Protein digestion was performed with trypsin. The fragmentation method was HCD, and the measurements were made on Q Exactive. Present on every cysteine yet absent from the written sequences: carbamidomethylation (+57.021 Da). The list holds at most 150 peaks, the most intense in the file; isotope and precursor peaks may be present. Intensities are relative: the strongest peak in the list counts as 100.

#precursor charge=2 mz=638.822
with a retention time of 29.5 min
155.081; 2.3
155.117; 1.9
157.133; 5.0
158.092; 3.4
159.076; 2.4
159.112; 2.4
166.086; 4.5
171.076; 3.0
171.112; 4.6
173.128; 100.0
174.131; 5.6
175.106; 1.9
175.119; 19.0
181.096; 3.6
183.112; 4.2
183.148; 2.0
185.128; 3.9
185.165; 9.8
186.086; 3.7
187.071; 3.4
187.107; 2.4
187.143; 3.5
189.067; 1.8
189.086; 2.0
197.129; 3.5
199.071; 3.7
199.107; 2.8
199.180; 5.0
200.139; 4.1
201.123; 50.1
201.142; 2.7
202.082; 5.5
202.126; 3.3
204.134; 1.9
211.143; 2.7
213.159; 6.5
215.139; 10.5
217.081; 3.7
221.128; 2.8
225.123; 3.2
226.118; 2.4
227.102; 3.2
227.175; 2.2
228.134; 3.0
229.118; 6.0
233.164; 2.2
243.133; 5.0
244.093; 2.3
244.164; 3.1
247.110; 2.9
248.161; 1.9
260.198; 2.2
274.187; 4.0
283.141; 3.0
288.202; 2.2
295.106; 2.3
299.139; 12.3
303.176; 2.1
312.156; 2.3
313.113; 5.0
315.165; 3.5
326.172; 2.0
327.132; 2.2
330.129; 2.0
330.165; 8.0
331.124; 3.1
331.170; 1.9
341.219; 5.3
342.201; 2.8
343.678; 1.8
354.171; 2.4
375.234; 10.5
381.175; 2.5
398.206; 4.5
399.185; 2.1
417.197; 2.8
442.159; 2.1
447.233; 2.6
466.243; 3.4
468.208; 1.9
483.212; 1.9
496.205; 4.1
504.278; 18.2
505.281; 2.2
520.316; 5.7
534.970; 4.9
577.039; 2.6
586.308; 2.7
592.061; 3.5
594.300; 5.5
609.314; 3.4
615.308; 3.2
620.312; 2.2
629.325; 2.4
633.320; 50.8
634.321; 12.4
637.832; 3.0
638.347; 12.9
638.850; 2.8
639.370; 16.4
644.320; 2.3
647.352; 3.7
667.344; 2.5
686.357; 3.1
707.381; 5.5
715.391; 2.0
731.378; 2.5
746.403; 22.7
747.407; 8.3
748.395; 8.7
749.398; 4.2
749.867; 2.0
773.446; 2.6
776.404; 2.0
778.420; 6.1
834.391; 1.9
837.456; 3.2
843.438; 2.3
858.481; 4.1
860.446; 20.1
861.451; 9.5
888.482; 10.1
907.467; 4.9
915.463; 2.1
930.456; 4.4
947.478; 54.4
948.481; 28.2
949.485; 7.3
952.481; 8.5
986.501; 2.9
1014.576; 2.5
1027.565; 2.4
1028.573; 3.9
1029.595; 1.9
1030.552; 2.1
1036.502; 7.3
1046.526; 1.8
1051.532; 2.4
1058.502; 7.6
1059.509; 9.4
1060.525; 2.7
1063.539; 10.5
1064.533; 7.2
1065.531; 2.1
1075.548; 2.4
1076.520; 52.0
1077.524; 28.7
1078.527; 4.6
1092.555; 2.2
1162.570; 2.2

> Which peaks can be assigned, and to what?
175.119 y1 | 274.187 y2 | 375.234 y3 | 504.278 y4 | 633.320 y5 | 746.403 y6 | 860.446 y7 | 947.478 y8 | 1076.520 y9 | 201.123 b2 | 330.165 b3 | 417.197 b4 | 644.320 b6 | 158.092 y1-NH3 | 615.308 y5-H2O | 930.456 y8-NH3 | 1058.502 y9-H2O | 183.112 b2-H2O | 312.156 b3-H2O | 399.185 b4-H2O | 173.128 a2 | 189.086 internal ES-CO | 199.071 internal ES-H2O | 200.139 internal NI-CO | 202.082 internal SN | 215.139 internal LE-CO | 217.081 internal ES | 225.123 internal LE-H2O | 228.134 internal NI | 243.133 internal LE | 313.113 internal ESN-H2O | 315.165 internal SNI | 331.124 internal ESN | 174.131 a2 M+1 | 202.126 b2 M+1 | 331.170 b3 M+1 | 505.281 y4 M+1 | 634.321 y5 M+1 | 747.407 y6 M+1 | 861.451 y7 M+1 | 948.481 y8 M+1 | 949.485 y8 M+2 | 1059.509 y9-H2O M+1 | 1077.524 y9 M+1 | 1078.527 y9 M+2

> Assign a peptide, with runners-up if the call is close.
SLESNIEETVR
Match confidence: 0.99
Runners-up: none

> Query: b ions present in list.
b2, b3, b4 and b6.

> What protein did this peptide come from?
Coiled-coil domain-containing protein 18 isoform X1 (LOC107782684, A0A1S3Z4F9, Nicotiana tabacum), residues 57 to 67 (shared; other genes: 1).

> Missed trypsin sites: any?
Zero.

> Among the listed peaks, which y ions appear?
y1, y2, y3, y4, y5, y6, y7, y8 and y9.